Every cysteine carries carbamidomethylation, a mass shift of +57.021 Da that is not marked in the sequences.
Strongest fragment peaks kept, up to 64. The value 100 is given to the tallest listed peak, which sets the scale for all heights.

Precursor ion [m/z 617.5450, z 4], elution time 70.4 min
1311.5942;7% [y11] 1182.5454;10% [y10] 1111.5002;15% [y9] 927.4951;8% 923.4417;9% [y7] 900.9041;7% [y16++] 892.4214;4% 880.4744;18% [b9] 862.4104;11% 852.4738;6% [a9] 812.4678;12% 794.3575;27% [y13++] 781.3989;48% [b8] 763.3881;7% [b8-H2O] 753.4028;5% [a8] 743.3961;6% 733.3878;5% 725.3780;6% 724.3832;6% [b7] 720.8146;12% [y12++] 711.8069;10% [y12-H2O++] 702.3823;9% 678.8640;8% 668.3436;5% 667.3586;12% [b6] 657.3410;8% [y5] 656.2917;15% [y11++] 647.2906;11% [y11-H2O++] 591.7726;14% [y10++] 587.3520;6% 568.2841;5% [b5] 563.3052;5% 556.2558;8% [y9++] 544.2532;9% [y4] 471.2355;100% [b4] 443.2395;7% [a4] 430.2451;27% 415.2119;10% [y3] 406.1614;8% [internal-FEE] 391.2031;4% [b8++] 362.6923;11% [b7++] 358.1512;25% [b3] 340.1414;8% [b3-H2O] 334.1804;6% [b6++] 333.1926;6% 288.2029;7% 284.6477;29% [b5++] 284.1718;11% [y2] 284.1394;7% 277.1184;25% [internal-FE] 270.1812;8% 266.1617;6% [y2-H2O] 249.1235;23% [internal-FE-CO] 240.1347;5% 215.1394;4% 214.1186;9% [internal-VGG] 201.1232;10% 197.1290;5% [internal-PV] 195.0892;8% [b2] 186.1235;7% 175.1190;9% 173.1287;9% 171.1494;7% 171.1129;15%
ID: HGYLPVGGVFEEAGMEHLEMHK - almost certain
Modifications: none
Elemental formula: C110H163N29O32S2
Calculated monoisotopic mass: 2466.1460 Da
Precursor error: +2.0 ppm
Cleavages seen: 17 of 21
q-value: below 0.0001
Protein: Acetyltransferase, GNAT family (MXAN_3054, Q1D7W1)
Location: 135-156
Taxon: Myxococcus xanthus
Precursor neutral mass: 2466.151 Da

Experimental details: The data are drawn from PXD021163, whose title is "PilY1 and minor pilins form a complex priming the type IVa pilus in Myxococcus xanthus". The specimen is from Myxococcus xanthus DK 1622. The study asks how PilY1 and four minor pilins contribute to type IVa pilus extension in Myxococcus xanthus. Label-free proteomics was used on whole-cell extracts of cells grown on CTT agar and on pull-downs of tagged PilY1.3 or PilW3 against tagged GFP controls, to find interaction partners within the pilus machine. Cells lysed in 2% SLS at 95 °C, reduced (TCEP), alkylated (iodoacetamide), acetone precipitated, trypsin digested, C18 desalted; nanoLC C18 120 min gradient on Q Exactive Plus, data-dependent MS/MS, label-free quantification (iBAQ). Experimental condition: strain: DK1622 derivative. The protease here was trypsin.